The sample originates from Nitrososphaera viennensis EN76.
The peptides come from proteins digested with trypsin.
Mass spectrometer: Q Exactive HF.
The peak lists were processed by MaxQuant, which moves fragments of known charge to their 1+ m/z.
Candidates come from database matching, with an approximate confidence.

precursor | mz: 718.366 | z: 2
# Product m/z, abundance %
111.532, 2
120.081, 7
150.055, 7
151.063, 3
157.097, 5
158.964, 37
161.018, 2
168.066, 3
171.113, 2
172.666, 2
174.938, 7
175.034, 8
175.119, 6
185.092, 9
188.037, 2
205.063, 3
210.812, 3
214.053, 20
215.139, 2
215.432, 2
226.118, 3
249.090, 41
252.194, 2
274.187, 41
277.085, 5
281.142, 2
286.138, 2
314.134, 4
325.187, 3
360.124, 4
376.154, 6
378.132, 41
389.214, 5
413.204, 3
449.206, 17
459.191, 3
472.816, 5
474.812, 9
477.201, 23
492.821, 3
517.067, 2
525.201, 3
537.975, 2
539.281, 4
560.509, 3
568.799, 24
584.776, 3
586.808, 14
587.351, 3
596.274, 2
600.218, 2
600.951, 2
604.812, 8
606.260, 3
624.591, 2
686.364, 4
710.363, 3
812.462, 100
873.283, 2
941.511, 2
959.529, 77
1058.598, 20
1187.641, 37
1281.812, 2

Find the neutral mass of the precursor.
Multiplying (m/z − 1.00728) by 2 gives a neutral mass of 1434.717 Da.

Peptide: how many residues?
12 residues in total.

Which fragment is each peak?
| m/z | ion |
|---|---|
| 175.119 | y1 +R |
| 274.187 | y2 +V |
| 389.214 | y3 +D |
| 587.351 | y5 +VV |
| 812.462 | y7 +PQ |
| 959.529 | y8 +F |
| 1058.598 | y9 +V |
| 1187.641 | y10 +E |
| 249.090 | b2 +TM[Oxidation] |
| 378.132 | b3 +E |
| 477.201 | b4 +V |
| 941.511 | y8-H2O |
| 185.092 | b2-CH4SO |
| 314.134 | b3-CH4SO |
| 360.124 | b3-H2O |
| 413.204 | b4-CH4SO |
| 459.191 | b4-H2O |
| 606.260 | b5-H2O |
| 449.206 | a4 |
| 686.364 | parent-CH4SO^2+ |
| 226.118 | int PQ |
| 277.085 | int M[Oxidation]E |
| 325.187 | int PQV |
| 376.154 | int M[Oxidation]EV |
| 539.281 | int PQVVD |
| 120.081 | immonium F |

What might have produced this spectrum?
TM[Oxidation]EVFPQVVDVR - 99%

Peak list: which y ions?
y1, y2, y3, y5, y7, y8, y9 and y10.

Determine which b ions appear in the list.
b2, b3 and b4.

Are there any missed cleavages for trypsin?
No, none.